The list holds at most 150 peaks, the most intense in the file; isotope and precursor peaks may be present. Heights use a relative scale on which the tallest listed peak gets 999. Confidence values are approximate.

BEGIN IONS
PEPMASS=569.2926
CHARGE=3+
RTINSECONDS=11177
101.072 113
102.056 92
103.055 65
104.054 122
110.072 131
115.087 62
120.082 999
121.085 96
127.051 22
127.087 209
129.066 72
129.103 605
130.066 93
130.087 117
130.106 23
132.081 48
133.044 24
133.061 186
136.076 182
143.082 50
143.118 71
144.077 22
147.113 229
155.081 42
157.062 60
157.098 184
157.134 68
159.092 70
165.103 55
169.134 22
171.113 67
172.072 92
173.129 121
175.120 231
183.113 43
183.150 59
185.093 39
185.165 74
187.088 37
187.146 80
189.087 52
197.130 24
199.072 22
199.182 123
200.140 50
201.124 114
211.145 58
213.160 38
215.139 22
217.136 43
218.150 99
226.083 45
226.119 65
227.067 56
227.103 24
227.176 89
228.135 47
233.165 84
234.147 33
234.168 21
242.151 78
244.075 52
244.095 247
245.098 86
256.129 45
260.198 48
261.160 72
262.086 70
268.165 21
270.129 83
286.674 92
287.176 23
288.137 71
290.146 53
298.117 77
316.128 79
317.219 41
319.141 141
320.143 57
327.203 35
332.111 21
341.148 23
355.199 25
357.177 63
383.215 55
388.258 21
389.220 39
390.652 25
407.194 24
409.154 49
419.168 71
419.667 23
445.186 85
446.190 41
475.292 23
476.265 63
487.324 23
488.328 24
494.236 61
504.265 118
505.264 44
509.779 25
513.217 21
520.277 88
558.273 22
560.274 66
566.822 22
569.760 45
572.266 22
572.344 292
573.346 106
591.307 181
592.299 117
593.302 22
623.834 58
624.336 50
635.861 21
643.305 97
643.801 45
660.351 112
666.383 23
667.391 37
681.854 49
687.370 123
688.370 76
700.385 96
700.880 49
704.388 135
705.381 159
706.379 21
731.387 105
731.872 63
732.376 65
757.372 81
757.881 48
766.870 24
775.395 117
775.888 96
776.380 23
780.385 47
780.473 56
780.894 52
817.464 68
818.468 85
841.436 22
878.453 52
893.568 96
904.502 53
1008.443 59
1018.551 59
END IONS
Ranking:
1) (carb)-LSTDDLNSLIAHAHR, 99%
Modifications: carbamylation on the N-terminus
Mass error: +1.0 ppm
Share of listed intensity explained: 22%
Cleavages seen: 11 of 14
Protein: MICOS complex subunit MIC60 (IMMT, Q16891)
Residues: 396-410
Peak assignments: imm H at 110.072, a1 at 129.103, a1 M+1 at 130.106, b1 at 157.098, y1 at 175.120, b2-H2O at 226.119, int(TDD) at 332.111, y3 at 383.215, y9++ at 509.779, y4 at 520.277, y5 at 591.307, y11++ at 623.834, y11++ M+1 at 624.336, y6-NH3 at 687.370, y6-NH3 M+1 at 688.370, y6 at 704.388, y13++ at 731.872, y13++ M+1 at 732.376, b14-H2O++ at 757.372, y14-NH3++ at 766.870, y14++ at 775.395, y7 at 817.464, y8 at 904.502, y9 at 1018.551

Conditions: The sample is from Homo sapiens. The sample: material: cell line; strain: IGROV1. The protease used was trypsin. The data were collected using HCD fragmentation.